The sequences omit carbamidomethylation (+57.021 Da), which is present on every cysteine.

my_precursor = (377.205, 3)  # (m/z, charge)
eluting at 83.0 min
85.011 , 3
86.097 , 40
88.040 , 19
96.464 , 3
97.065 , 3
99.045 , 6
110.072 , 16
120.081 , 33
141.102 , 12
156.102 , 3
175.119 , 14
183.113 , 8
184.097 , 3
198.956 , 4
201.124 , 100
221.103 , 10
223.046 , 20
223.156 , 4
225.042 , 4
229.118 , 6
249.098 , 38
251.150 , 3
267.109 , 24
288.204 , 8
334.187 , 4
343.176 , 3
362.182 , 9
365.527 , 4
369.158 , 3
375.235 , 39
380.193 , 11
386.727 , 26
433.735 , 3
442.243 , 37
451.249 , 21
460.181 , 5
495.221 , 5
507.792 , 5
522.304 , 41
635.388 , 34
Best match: DLEHIFSLR
Match probability: 99%
Not ruled out: -
Chemical formula: C51H80N14O15
Matched intensity: 84%
Bond coverage: 8 of 8
Species: Pristionchus pacificus
Assigned peaks: imm. L/I 86.097, a(1) 88.040, imm. H 110.072, imm. F 120.081, y(1) 175.119, a(2) 201.124, internal-HI-28 223.156, b(2) 229.118, internal-EH-18 249.098, internal-HI 251.150, internal-EH 267.109, y(2) 288.204, internal-LEH-18 362.182, y(3) 375.235, internal-LEH 380.193, y(6)^2 386.727, y(7)-18^2 442.243, y(7)^2 451.249, b(4) 495.221, y(8)^2 507.792, y(4) 522.304, y(5) 635.388

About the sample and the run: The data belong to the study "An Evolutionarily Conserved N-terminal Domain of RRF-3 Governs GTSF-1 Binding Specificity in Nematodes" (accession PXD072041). Species listed for the study: Caenorhabditis briggsae and Pristionchus pacificus. Recorded for this sample: material: whole animals (gravid adults); genotype: wild type; treatment: IgG control (rabbit IgG); time: adult; extract: immunoprecipitation. Enzyme used for proteolysis: trypsin. The peptide ions were fragmented by HCD; the mass spectrometer was Q Exactive Plus.